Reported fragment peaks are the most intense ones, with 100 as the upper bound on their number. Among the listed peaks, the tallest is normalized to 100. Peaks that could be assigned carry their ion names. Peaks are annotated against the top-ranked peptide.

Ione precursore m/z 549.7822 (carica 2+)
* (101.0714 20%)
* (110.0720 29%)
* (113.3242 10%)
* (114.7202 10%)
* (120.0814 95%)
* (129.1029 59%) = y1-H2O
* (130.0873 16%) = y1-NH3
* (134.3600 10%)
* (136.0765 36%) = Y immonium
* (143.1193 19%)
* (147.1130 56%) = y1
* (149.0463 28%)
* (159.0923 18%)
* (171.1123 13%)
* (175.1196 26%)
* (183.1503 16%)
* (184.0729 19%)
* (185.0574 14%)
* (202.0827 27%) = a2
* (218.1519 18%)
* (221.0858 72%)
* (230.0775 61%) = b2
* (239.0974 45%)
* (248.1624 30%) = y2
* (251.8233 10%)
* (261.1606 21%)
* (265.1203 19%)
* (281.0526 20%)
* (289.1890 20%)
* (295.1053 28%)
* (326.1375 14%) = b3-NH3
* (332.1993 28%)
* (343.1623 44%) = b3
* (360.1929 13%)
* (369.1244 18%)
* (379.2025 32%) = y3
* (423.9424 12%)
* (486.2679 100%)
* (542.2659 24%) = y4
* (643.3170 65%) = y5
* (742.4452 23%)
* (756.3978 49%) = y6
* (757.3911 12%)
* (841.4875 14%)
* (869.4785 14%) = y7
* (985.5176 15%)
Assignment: NDLITYMTK, probability 0.99
Molecular formula: C48H79N11O16S
Calculated monoisotopic mass: 1097.5427 Da
Precursor mass error: +6.5 ppm
Matched intensity: 39%
Protein match: Cytochrome c isoform 2 (CYC7, P00045)
Protein positions: 102-110
Protein's organism: Saccharomyces cerevisiae
Stretches of unproven order: N1-D2

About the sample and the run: The specimen is from Saccharomyces cerevisiae. Experimental condition: material: mitochondria; genotype: wild type; method: Orbitrap Exploris 480, DDA positive mode. Digestion enzyme: trypsin. Fragmentation type: HCD.